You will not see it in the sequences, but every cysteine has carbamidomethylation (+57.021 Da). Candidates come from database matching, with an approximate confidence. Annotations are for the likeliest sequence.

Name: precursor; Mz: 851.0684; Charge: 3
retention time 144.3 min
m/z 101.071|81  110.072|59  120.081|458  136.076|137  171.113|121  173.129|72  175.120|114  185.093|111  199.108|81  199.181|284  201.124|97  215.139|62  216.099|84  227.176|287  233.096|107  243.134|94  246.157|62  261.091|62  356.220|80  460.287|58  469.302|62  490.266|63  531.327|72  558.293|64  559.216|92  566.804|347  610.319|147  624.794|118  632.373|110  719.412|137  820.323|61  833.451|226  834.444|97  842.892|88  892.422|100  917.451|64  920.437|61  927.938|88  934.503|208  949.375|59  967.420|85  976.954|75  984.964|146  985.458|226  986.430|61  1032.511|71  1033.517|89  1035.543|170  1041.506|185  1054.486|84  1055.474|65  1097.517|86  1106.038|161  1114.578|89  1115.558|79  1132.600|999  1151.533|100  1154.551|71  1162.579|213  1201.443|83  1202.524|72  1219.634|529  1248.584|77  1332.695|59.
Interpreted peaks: 175.120 y(1) +R | 246.157 y(2) +A | 460.287 y(4) +TI | 531.327 y(5) +A | 632.373 y(6) +T | 719.412 y(7) +S | 833.451 y(8) +N | 934.503 y(9) +T | 1035.543 y(10) +T | 1132.600 y(11) +P | 566.804 y(11)^2 | 1219.634 y(12) +S | 610.319 y(12)^2 | 261.091 b(2) +EM | 1114.578 y(11)-H2O | 558.293 y(11)-NH3^2 | 559.216 b(5)-H2O | 820.323 b(8)-H2O | 233.096 a(2) | 171.113 internal-PT-CO | 173.129 internal-SI-CO | 185.093 internal-SP | 199.108 internal-PT | 201.124 internal-SI | 215.139 internal-TI | 216.099 internal-SQ | 101.071 Q immonium | 120.081 F immonium
Interpretation: EMSQTSSSFFSISPTTNSTATIAR - almost certain
Calculated monoisotopic mass: 2550.1908 Da
Precursor mass error: -2.9 ppm
Explained intensity: 56%

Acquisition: The peptides come from proteins digested with trypsin. Run on Q Exactive, fragmented with HCD.